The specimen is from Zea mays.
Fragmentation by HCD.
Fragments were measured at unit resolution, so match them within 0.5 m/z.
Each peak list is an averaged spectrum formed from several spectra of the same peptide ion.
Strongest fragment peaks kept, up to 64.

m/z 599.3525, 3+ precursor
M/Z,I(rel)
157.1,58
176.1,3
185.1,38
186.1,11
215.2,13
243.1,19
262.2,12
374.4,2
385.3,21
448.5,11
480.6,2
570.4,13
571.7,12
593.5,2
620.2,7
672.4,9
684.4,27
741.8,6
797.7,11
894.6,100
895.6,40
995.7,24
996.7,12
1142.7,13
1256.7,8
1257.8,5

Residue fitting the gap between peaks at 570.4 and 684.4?
The distance between the peaks is 114.0, which fits the residue mass of asparagine (N), 114.0.

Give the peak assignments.
y(3)+ +PIR (385.3), y(5)+ +GK (570.4), y(6)+ +N (684.4), y(8)+ +PI (894.6), y(9)+ +T (995.7), y(10)+ +F (1142.7), y(10)++ (571.7), y(11)+ +N (1256.7), y(13)++ +LL (741.8), b(2)+ +AL (185.1), a(2)+ or y(1)-H2O+ (157.1), y(7)+ or y(14)-H2O++ (797.7), p-H2O+++ (593.5), y(8)+ isotope (895.6), y(9)+ isotope (996.7), y(11)+ isotope (1257.8)

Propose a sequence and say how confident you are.
  ALELLNFTPINGKPIR (prob. 99%)

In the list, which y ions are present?
y3, y5, y6, y8, y9, y10, y11 and y13.

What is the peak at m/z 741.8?
m/z 741.8 is identified as y(13)++, representing the last 13 residues (LLNFTPINGKPIR), charge 2+.

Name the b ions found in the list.
b2.